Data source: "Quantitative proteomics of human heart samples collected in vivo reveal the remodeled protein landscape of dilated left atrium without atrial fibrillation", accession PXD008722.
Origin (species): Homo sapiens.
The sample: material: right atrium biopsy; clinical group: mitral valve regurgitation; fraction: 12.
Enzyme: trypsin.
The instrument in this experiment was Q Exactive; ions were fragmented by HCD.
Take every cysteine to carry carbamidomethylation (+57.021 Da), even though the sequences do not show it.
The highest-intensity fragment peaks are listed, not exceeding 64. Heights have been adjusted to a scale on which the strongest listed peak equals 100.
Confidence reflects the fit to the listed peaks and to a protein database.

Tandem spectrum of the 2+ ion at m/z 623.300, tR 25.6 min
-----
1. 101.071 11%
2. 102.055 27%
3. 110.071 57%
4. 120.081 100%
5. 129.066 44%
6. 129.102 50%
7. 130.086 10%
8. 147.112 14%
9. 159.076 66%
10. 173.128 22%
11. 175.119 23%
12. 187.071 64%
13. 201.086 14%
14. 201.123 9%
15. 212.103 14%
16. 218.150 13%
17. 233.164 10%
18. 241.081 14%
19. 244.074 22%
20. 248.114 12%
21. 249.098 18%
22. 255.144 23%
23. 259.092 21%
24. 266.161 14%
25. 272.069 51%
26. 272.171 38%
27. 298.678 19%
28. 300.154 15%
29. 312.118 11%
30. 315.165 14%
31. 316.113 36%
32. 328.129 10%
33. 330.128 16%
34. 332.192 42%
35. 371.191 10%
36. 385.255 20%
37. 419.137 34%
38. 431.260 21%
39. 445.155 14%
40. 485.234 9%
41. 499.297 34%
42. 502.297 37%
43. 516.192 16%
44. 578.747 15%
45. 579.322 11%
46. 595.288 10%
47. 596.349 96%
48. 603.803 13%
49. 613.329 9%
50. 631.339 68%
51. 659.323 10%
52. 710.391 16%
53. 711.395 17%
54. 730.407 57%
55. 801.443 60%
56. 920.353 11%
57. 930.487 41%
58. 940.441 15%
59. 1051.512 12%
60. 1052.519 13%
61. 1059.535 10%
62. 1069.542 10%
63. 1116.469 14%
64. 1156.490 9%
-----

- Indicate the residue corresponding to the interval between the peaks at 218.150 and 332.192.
  Observed 114.042, residue mass 114.043, matched to asparagine (N).

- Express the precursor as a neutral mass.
  1244.585 Da, which is the difference m/z − 1.00728 multiplied by 2.

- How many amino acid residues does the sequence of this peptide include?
  Length: 12 residues.

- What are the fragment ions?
  y1 = 147.112, y2 = 218.150, y3 = 332.192, y4 = 431.260, y5 = 502.297, y6 = 631.339, y7 = 730.407, y8 = 801.443, y9 = 930.487, y10 = 1059.535, b2 = 187.071, b3 = 316.113, b4 = 445.155, b5 = 516.192, y1-18 = 129.102, y1-17 = 130.086, y2-17 = 201.123, y3-17 = 315.165, y6-18 = 613.329, a2 = 159.076, internal-EAV = 300.154, internal-AEE-18 = 312.118, internal-AEE = 330.128, internal-AVEA = 371.191, imm. E = 102.055

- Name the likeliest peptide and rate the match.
  DAEEAVEAVNAK
Posterior probability: 99%
Also possible: -

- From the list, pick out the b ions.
  b2, b3, b4 and b5.

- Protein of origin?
  Myosin-6 (MYH6, P13533), residues 1401 to 1412.

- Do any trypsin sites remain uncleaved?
  No missed sites.